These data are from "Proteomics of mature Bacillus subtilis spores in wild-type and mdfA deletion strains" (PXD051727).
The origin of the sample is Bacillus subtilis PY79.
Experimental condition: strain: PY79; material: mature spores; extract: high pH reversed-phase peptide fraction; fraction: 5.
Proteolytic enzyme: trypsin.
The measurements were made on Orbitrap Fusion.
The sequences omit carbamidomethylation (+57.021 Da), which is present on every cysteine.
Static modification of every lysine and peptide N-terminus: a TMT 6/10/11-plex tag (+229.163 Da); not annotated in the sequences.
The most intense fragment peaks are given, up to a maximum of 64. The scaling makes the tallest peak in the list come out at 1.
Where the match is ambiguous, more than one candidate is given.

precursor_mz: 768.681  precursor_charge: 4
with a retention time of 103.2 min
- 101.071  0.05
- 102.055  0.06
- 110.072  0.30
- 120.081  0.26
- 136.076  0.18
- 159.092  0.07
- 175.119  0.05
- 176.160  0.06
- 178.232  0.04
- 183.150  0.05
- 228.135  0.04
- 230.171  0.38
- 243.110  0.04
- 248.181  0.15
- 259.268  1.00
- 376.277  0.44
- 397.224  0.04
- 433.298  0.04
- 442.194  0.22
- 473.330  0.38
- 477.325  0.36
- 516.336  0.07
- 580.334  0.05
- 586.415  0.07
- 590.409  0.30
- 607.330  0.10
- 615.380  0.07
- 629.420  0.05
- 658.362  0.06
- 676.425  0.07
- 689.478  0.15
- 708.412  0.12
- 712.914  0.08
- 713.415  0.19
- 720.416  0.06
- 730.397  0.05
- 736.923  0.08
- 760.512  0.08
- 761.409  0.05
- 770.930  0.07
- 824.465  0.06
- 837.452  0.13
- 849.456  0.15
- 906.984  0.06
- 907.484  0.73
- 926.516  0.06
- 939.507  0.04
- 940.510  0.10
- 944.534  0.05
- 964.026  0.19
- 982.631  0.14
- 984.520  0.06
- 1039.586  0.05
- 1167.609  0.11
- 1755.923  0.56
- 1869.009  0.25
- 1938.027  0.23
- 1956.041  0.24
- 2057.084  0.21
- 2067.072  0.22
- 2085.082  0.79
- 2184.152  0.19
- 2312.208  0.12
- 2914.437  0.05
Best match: TFELEFAKDTDLSEVQAVLTK, very strong, 99%
Theoretical neutral mass: 3070.7047 Da | Explained intensity: 49% | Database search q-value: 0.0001 | Protein match: Uncharacterized protein YozO (yozO, O31847) | Position in protein: 90-110 | Order not shown by the fragments: T1-E3, F6-K8, D9-D11
Annotation:
  376.277 y1
  477.325 y2
  590.409 y3
  689.478 y4
  760.512 y5
  607.330 b3
  720.416 b4
  849.456 b5
  712.914 b8(2+)
  1755.923 b11
  1869.009 b12
  1956.041 b13
  2085.082 b14
  2184.152 b15
  2312.208 b16
  1938.027 b13-18
  2067.072 b14-18
  2057.084 a14
  228.135 VQ internal
  101.071 immonium Q
  102.055 immonium E
  120.081 immonium F
  230.171 cleaved tag